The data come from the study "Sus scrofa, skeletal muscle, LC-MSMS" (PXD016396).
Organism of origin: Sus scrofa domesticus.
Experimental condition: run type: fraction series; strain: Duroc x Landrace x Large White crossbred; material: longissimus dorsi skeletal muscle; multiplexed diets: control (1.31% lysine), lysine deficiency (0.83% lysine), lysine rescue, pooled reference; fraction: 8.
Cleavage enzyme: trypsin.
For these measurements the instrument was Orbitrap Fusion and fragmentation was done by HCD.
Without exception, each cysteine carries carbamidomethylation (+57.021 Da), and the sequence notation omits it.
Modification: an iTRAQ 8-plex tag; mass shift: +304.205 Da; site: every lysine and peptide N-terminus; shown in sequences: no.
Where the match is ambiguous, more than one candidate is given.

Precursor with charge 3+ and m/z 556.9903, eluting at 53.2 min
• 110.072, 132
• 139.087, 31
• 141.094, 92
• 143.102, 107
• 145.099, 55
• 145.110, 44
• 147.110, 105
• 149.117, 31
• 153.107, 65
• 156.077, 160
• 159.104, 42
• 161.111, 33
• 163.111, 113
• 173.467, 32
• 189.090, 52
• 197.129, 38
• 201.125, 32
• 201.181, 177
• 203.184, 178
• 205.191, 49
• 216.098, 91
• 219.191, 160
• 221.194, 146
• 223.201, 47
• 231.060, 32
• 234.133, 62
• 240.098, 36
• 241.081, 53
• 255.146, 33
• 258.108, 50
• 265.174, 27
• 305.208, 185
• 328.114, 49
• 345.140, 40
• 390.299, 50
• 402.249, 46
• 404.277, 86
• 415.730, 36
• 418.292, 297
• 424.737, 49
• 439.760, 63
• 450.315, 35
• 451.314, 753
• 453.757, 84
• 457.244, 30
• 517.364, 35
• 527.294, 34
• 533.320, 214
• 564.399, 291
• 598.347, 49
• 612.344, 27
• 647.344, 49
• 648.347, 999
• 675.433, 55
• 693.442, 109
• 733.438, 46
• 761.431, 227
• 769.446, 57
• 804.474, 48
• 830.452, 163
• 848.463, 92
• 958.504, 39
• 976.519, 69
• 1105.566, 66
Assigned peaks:
- y(1) +K, 451.314
- y(2) +I, 564.399
- y(3) +E, 693.442
- b(1) +I, 418.292
- b(2) +D, 533.320
- b(3) +D, 648.347
- b(4) +L, 761.431
- b(5) +S, 848.463
- b(6) +Q, 976.519
- b(7) +E, 1105.566
- y(3)-H2O, 675.433
- y(4)-NH3, 804.474
- y(4)-H2O++, 402.249
- b(5)-H2O, 830.452
- b(6)-H2O, 958.504
- a(1), 390.299
- a(4), 733.438
- int. SQ, 216.098
- int. DD, 231.060
- int. QE-H2O, 240.098
- int. QE, 258.108
- int. SQE, 345.140
Assignment: IDDLSQEIK (very strong, 99%)
PTMs: only the fixed ones
Calculated mass: 1667.9555 Da
Precursor error: -3.9 ppm
Bonds covered: 8 of 8
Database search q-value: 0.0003
Neutral mass: 1667.949 Da